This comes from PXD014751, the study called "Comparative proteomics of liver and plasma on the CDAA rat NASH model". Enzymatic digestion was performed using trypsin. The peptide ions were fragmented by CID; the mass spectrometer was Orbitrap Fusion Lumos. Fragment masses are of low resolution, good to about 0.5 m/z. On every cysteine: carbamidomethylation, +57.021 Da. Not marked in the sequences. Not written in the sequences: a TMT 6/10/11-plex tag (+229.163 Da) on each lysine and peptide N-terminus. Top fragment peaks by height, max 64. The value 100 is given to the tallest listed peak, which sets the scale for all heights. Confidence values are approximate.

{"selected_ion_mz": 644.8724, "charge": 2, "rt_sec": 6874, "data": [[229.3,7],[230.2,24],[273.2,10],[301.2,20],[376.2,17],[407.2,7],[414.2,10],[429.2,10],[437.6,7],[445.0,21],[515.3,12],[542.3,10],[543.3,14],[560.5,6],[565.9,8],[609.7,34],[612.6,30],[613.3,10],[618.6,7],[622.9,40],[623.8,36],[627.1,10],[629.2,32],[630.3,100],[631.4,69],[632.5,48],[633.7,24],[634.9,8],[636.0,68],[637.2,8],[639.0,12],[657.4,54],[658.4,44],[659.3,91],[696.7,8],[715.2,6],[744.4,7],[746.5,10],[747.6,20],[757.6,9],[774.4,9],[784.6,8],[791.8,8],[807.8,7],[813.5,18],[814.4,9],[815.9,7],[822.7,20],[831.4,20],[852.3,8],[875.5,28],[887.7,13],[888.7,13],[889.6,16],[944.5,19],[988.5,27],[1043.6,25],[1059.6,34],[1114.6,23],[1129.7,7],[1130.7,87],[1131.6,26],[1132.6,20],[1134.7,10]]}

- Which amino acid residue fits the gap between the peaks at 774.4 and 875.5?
  The step is 101.1; threonine (T) has residue mass 101.0 and matches it.

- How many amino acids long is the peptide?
  10 residues in total.

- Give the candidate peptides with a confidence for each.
  #1 ALTDNSLVAR (99%)

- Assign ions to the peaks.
  659.3 is y6, 774.4 is y7, 875.5 is y8, 988.5 is y9, 301.2 is b1, 414.2 is b2, 515.3 is b3, 630.3 is b4, 744.4 is b5, 831.4 is b6, 944.5 is b7, 1043.6 is b8, 1114.6 is b9, 813.5 is b6-H2O, 273.2 is a1, 636.0 is parent-H2O(2+)

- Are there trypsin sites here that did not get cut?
  Zero missed sites.

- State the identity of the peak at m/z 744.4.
  For m/z 744.4, the assignment is b5: the first 5 residues (ALTDN), charge 1+.

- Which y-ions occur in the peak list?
  y6, y7, y8 and y9.